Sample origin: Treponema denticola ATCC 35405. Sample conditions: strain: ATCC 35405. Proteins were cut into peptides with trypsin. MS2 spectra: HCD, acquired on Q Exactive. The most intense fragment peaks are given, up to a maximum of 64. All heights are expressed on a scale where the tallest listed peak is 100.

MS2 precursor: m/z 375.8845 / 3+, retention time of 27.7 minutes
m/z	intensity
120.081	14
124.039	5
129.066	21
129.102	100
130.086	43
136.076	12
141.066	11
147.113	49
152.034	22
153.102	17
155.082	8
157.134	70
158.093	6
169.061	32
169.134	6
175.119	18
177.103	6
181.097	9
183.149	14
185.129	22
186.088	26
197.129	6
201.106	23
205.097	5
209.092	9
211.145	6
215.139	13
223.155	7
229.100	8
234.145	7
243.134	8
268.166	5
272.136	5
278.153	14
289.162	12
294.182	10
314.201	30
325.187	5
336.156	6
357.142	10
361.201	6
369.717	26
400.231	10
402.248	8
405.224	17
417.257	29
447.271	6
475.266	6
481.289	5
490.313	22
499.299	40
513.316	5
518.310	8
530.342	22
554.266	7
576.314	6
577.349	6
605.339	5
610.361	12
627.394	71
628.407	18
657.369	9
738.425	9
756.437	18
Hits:
#1 GQAIEPLNRK, high
Modifications: none
Elemental formula: C48H84N16O15
Error: +1.3 ppm
Bonds covered: 6 of 9
Species: Treponema denticola
Neutral mass: 1124.632 Da
Assigned peaks:
- y1 +K, 147.113
- y3 +NR, 417.257
- y4 +L, 530.342
- y5 +P, 627.394
- y5++, 314.201
- y6 +E, 756.437
- b2 +GQ, 186.088
- y1-H2O, 129.102
- y1-NH3, 130.086
- y3-NH3, 400.231
- y4-NH3, 513.316
- y6-H2O, 738.425
- y6-H2O++, 369.717
- b2-NH3, 169.061
- a2, 158.093
- int PLN, 325.187
- int PLNR, 481.289